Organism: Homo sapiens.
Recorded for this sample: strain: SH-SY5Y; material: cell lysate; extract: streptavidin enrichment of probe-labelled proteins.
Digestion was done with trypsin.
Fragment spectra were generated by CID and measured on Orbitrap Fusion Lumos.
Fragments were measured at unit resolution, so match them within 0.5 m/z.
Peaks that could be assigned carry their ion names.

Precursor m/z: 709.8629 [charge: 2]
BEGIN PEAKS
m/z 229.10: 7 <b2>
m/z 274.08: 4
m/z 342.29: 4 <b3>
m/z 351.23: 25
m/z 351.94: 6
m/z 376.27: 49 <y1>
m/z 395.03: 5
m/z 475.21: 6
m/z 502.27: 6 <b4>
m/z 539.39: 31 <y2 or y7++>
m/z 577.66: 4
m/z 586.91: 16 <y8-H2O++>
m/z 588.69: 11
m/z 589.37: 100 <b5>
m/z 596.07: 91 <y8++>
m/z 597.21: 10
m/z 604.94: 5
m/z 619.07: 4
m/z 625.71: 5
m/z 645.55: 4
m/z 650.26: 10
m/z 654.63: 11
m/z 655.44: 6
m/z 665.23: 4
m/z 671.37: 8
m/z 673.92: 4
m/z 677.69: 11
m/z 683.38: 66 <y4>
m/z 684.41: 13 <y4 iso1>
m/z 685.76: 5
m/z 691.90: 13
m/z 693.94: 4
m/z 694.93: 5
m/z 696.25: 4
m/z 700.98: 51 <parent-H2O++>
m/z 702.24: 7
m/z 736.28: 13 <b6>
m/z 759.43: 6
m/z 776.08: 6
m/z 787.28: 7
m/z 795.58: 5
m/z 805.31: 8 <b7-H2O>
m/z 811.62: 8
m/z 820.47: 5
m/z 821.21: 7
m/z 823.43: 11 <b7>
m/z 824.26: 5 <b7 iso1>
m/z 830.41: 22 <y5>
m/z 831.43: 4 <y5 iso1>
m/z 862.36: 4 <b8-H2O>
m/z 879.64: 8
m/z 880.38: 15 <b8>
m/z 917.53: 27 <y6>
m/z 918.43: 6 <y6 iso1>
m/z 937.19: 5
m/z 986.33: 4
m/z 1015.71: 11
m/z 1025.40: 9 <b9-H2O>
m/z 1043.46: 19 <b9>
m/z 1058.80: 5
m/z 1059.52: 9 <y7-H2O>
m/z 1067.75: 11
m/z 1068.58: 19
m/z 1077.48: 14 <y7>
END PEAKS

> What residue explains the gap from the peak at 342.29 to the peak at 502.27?
It works out to 159.98, which fits cysteine (C) with carbamidomethylation (residue mass 160.03).

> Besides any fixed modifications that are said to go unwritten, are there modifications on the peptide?
Yes; carbamidomethylation on C4 and a TMT 6/10/11-plex tag on K10.

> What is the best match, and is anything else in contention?
1. VELC[Carbamidomethyl]SFSGYK[TMT6plex]: 0.99

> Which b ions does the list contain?
b2, b3, b4, b5, b6, b7, b8 and b9.